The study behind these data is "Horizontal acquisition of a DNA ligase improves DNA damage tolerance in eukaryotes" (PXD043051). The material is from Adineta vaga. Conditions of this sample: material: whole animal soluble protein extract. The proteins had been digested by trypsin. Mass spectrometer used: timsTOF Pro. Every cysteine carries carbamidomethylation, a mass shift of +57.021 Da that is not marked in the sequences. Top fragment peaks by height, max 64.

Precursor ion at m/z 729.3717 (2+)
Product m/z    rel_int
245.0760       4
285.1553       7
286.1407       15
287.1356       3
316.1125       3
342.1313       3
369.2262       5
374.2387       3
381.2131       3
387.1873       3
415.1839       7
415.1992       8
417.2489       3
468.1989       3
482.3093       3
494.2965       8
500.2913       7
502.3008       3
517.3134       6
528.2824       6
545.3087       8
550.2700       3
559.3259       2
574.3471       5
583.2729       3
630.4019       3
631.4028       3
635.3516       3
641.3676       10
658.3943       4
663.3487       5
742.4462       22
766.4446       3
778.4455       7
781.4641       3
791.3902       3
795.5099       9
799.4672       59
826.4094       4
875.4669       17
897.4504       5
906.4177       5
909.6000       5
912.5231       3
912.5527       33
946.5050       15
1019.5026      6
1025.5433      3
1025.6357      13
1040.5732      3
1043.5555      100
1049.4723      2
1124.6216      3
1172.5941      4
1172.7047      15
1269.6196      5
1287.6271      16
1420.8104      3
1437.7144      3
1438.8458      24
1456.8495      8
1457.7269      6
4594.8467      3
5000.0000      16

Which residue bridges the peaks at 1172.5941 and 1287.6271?
That is a gap of 115.0330, so it matches aspartate (D) (residue mass 115.0269).

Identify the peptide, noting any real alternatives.
AVDEPAFSFLYAK - near certain, 99%

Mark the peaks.
m/z 286.1407: b3
m/z 342.1313: int DEP
m/z 381.2131: y3
m/z 387.1873: a4
m/z 415.1839: b4
m/z 494.2965: y4
m/z 550.2700: int PAFSF
m/z 583.2729: b6
m/z 641.3676: y5
m/z 663.3487: int PAFSFL
m/z 875.4669: y7
m/z 946.5050: y8
m/z 1025.5433: y9-18
m/z 1043.5555: y9
m/z 1172.5941: y10
m/z 1269.6196: y11-18
m/z 1287.6271: y11
m/z 1457.7269: precursor

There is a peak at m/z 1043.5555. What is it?
The annotation at m/z 1043.5555 is y9, which stands for the last 9 residues (PAFSFLYAK), charge 1+.

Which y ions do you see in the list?
y3, y4, y5, y7, y8, y9, y10 and y11.